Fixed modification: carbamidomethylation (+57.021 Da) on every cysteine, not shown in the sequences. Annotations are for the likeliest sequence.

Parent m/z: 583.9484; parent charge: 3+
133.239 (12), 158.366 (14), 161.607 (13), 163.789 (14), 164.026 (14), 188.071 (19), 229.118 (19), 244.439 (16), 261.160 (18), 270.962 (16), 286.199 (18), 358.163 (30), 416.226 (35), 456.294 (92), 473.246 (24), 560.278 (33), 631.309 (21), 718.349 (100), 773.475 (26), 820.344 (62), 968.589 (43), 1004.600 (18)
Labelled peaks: 718.35 is y8, 820.34 is b7, 416.23 is y4, 560.28 is y6, 358.16 is LED internal, 473.25 is y5, 631.31 is y7
Best match: M[+15.9949]DSLLEDVISASGPSGR - highly likely
Molecular formula: C71H120N20O29S; Precursor error: -1.0 ppm; Bond coverage: 6 of 16; Protein match: E3 ubiquitin-protein ligase listerin (LOC113501417, A0A7E5WD43); Position in protein: 360-376; Taxon: Trichoplusia ni

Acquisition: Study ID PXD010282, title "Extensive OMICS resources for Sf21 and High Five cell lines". The study's record names Spodoptera frugiperda and Trichoplusia ni. The sample: strain: High Five; material: cells; extract: tryptic peptides, high pH reversed-phase prefractionated; method: MaxQuant Andromeda peak list, HCD FTMS. Proteolysis was carried out with trypsin. These are deconvoluted peaks, so an ion of higher charge, the precursor included, can appear at its 1+ m/z.